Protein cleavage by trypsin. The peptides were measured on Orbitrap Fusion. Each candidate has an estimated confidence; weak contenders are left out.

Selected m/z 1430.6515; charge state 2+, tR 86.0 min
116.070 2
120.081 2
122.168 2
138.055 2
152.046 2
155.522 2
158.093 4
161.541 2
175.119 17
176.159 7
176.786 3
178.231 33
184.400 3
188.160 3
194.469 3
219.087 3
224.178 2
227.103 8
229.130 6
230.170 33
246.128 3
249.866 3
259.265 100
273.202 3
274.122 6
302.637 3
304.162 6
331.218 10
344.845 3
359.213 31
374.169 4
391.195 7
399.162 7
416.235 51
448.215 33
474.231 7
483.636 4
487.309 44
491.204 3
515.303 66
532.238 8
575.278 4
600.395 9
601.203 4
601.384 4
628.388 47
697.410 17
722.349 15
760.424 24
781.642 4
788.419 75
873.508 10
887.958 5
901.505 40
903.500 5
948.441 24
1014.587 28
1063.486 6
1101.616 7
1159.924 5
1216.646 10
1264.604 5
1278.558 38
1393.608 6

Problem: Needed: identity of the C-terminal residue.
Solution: The residue is arginine (R).

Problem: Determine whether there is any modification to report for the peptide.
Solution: Yes, a TMT 6/10/11-plex tag on the N-terminus, carbamidomethylation on C5 and oxidation on M20.

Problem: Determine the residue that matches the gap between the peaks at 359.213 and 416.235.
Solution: Spacing 57.022 -> glycine (G), residue mass 57.021.

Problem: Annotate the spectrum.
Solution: 120.081 [imm F] | 158.093 [y1-NH3] | 175.119 [y1] | 227.103 [internal-PE] | 230.170 [whole tag] | 246.128 [internal-LC[Carbamidomethyl]-CO] | 274.122 [internal-LC[Carbamidomethyl]] | 304.162 [y2] | 331.218 [a1] | 359.213 [b1] | 374.169 [y3-NH3] | 391.195 [y3] | 416.235 [b2] | 474.231 [y4-CH4SO] | 487.309 [a3] | 515.303 [b3] | 575.278 [y5-CH4SO] | 600.395 [a4] | 628.388 [b4] | 722.349 [y6-CH4SO] | 760.424 [a5] | 788.419 [b5] | 873.508 [a6] | 901.505 [b6] | 948.441 [y8-CH4SO] | 1014.587 [b7] | 1101.616 [b8] | 1216.646 [b9] | 1278.558 [y11-CH4SO]

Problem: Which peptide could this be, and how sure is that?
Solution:
#1 [TMT6plex]-EGVLC[Carbamidomethyl]LLSDSTNSENPEFTM[Oxidation]SER | fairly high, 90%

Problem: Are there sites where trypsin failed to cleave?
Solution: The peptide contains none.

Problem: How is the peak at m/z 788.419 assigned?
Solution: The ion at m/z 788.419 is b5, corresponding to the first 5 residues (EGVLC), charge 1+.

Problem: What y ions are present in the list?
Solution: y1, y2 and y3.